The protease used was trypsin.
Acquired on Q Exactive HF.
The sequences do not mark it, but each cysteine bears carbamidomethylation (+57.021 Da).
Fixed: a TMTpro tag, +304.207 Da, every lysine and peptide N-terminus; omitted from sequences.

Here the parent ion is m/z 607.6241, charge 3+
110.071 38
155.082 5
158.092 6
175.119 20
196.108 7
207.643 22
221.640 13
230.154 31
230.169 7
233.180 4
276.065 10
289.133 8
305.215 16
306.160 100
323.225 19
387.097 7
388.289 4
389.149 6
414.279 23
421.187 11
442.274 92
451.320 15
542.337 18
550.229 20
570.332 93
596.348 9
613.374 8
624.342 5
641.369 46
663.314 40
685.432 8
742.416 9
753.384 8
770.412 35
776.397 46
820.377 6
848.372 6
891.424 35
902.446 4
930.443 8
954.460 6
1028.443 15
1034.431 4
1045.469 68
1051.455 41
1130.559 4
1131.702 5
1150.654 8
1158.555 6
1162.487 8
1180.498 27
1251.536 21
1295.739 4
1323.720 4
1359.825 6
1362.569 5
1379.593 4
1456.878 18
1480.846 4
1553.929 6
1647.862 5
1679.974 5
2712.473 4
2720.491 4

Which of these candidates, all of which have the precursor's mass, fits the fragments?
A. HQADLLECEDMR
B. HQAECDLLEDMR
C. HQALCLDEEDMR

(B)

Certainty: 99%
Assignments:
| m/z | ion |
|---|---|
| 110.071 | imm(H) |
| 158.092 | y(1)-NH3 |
| 175.119 | y(1) |
| 221.640 | b(1)²⁺ |
| 276.065 | internal CD |
| 289.133 | y(2)-NH3 |
| 305.215 | intact tag |
| 306.160 | y(2) |
| 389.149 | internal CDL |
| 414.279 | a(1) |
| 421.187 | y(3) |
| 442.274 | b(1) |
| 542.337 | a(2) |
| 550.229 | y(4) |
| 570.332 | b(2) |
| 613.374 | a(3) |
| 624.342 | b(3)-NH3 |
| 641.369 | b(3) |
| 663.314 | y(5) |
| 742.416 | a(4) |
| 753.384 | b(4)-NH3 |
| 770.412 | b(4) |
| 776.397 | y(6) |
| 891.424 | y(7) |
| 902.446 | a(5) |
| 930.443 | b(5) |
| 1028.443 | b(6)-NH3 |
| 1034.431 | y(8)-NH3 |
| 1045.469 | b(6) |
| 1051.455 | y(8) |
| 1130.559 | a(7) |
| 1158.555 | b(7) |
| 1162.487 | y(9)-H2O |
| 1180.498 | y(9) |
| 1251.536 | y(10) |
| 1362.569 | y(11)-NH3 |
| 1379.593 | y(11) |